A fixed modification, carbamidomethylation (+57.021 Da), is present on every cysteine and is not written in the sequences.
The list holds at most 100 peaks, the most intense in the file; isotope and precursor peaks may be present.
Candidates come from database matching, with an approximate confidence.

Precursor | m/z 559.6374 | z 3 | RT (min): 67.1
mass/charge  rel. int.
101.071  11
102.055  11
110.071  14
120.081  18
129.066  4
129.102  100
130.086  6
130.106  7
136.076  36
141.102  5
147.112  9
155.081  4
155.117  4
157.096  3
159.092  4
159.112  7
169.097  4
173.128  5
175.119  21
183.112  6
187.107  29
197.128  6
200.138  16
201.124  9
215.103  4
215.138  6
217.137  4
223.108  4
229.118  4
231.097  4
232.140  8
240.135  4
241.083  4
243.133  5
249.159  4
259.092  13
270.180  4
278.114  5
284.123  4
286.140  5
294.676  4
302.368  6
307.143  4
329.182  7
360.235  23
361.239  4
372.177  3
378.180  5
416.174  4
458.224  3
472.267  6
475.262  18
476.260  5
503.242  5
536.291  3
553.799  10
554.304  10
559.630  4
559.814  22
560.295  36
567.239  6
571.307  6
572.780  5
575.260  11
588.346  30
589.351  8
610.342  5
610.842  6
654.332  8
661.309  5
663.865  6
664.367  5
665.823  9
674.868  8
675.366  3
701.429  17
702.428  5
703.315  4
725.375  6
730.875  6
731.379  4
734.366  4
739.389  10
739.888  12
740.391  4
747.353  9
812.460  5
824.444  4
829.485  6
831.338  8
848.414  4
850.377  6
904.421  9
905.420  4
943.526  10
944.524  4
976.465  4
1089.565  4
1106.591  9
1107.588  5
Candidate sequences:
- AKEEIYNQLLDKGR, probability 99%
Modified residues: none
Elemental formula: C73H121N21O24
Monoisotopic mass: 1675.8893 Da
Error: +0.6 ppm
Share of listed intensity explained: 43%
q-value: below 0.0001
Neutral mass: 1675.890 Da
Residues the ladder does not order: A1-K2
What each peak is: imm Q = 101.071, imm E = 102.055, imm Y = 136.076, y1 = 175.119, b2-NH3 = 183.112, b2 = 200.138, y2 = 232.140, y5 2+ = 294.676, b3 = 329.182, y3 = 360.235, y3 M+1 = 361.239, internal-EEI = 372.177, b4 = 458.224, y8 2+ = 472.267, y4 = 475.262, y4 M+1 = 476.260, y9 2+ = 553.799, y9 2+ M+1 = 554.304, p 3+ = 559.630, b5 = 571.307, y5 = 588.346, y5 M+1 = 589.351, y10 2+ = 610.342, y10 2+ M+1 = 610.842, y11 2+ = 674.868, y11 2+ M+1 = 675.366, y6 = 701.429, y6 M+1 = 702.428, y12-NH3 2+ = 730.875, y12-NH3 2+ M+1 = 731.379, b6 = 734.366, y12 2+ = 739.389, y12 2+ M+1 = 739.888, y12 2+ M+2 = 740.391, y7-NH3 = 812.460, y7 = 829.485, b7 = 848.414, y8 = 943.526, y8 M+1 = 944.524, b8 = 976.465, b9 = 1089.565, y9 = 1106.591, y9 M+1 = 1107.588

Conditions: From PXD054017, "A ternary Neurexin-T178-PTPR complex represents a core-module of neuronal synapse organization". Organisms in this study: Mus musculus and Rattus norvegicus. Multi-epitope affinity purifications with many antibodies against synaptic proteins, using solubilized mouse brain membranes, were analysed by label-free MS to map trans-synaptic protein networks; IgG and target-knockout APs serve as negative controls. Knockdown of the tetraspanin T178B in cultured neurons tested its role in the Neurexin-T178-PTPR core module. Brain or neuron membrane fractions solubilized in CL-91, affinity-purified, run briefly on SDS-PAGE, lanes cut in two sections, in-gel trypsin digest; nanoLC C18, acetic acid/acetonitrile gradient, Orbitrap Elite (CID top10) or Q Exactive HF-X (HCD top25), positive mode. Conditions of this sample: material: brain membrane fraction; treatment: none (input membranes); method: Q Exactive HF-X, HCD top25. Digestion: trypsin. Fragmentation mode: HCD.